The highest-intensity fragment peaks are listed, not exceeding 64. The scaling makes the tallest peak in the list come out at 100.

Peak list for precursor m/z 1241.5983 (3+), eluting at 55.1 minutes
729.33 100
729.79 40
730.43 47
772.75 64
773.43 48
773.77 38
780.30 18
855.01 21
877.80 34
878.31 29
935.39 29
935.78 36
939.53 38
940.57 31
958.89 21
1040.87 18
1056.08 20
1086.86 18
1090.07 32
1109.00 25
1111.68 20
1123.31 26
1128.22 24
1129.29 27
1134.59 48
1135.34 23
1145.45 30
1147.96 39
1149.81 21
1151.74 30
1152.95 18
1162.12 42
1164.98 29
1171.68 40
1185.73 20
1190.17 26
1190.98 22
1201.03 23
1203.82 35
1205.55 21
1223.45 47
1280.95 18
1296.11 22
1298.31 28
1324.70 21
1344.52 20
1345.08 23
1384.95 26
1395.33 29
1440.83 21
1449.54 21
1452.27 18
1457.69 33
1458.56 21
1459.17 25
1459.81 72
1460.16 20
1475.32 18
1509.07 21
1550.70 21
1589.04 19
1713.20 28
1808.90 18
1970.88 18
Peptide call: APMPLLPSPPPPEPESSEDPISPPEPQDLSSSIC(+57.02)K
Conf.: fairly confident, 90%
Modified residues: carbamidomethylation on C34; Molecular formula: C163H256N38O57S2; Monoisotopic mass: 3721.7743 Da; Matched intensity: 21%; Backbone bonds with an ion: 8 of 34; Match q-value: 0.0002; Organism: Mus musculus
Peaks accounted for:
1134.59	y10+
1457.69	y13+
729.33	y13++
935.78	y17++
1086.86	y20++
1151.74	y21++
1459.17	y27++
1324.70	b13+
1090.07	b21++
1550.70	b15+ or y29++
1458.56	y13+ isotope

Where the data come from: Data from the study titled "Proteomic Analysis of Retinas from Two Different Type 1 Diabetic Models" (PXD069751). The sample material stems from Mus musculus. Retinas homogenized in Tris with lithium dodecyl sulfate, reduced, alkylated, methanol-precipitated, trypsin digested, HLB cleanup; nanoLC (Aurora C18, 120 min gradient) with DIA on Orbitrap Eclipse, HCD. The sample: material: retina. For digestion, trypsin was used. Precursors were fragmented using CID; instrument: Orbitrap Eclipse. Fragment m/z values are accurate only to about 0.5.